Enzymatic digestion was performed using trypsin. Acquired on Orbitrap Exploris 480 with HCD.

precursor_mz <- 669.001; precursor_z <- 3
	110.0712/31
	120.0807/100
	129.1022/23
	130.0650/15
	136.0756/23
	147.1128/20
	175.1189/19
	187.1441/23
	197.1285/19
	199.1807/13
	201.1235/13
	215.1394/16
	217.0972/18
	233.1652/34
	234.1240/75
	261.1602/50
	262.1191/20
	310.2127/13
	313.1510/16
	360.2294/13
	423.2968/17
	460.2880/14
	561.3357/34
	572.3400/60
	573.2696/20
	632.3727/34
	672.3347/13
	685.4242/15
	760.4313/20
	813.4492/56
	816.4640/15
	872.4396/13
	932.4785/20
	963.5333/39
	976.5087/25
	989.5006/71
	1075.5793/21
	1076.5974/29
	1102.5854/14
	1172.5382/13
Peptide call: NFTQDDAHIFMLPSQIK 90%
Calculated monoisotopic mass: 2003.9775 Da
Share of listed intensity explained: 39%
Backbone bonds with an ion: 6 of 16
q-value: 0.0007
Residues whose order the peaks leave open: N1-F2, T3-I9, P13-I16
Fragment assignments:
147.11,y_1
572.34,y_5
685.42,y_6
816.46,y_7
963.53,y_8
872.44,y_15^2
262.12,b_2
129.10,y_1-H2O
234.12,a_2
313.15,int PSQ
110.07,imm(H)
120.08,imm(F)
Likely co-fragmented peptide: FGGEVTVITLGGDQATATIR/3 at m/z 669.36, with y_1 175.12, y_4 460.29, y_5 561.34, y_6 632.37, y_7 760.43, y_9 932.48, y_10 989.50, y_11 1102.59